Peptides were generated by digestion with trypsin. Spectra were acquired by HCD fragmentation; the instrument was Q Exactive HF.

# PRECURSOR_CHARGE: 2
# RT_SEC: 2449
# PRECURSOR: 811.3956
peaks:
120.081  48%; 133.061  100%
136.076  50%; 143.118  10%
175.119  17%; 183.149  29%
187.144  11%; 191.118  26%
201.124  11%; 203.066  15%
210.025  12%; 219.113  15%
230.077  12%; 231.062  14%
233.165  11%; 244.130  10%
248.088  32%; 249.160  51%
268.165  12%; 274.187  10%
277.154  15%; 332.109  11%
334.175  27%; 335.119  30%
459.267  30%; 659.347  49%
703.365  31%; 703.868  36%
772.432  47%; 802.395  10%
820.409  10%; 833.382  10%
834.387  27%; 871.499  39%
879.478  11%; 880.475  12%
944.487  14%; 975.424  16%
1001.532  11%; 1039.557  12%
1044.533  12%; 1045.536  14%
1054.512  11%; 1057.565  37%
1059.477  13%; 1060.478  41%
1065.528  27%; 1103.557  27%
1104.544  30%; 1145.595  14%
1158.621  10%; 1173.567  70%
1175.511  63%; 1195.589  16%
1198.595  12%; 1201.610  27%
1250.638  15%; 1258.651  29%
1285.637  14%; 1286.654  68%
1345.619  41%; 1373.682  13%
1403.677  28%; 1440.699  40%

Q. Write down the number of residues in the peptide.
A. A total of 16 residues.

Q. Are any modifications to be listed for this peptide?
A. No.

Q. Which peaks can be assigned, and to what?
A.
ion	m/z
y(1) +R	175.12
y(4) +AVN	459.27
y(6) +AE	659.35
y(7) +L	772.43
y(8) +V	871.50
y(10) +GE	1057.57
y(12) +GS	1201.61
y(14) +SD	1403.68
b(2) +FA	219.11
y(10)-H2O	1039.56
a(2)	191.12
p-H2O++	802.40
imm F	120.08

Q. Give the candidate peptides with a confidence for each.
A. FASDGSGEVLAEAVNR
Est. probability: 99%
Competing matches: none

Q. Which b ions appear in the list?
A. b2.

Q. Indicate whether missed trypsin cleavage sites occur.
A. None present.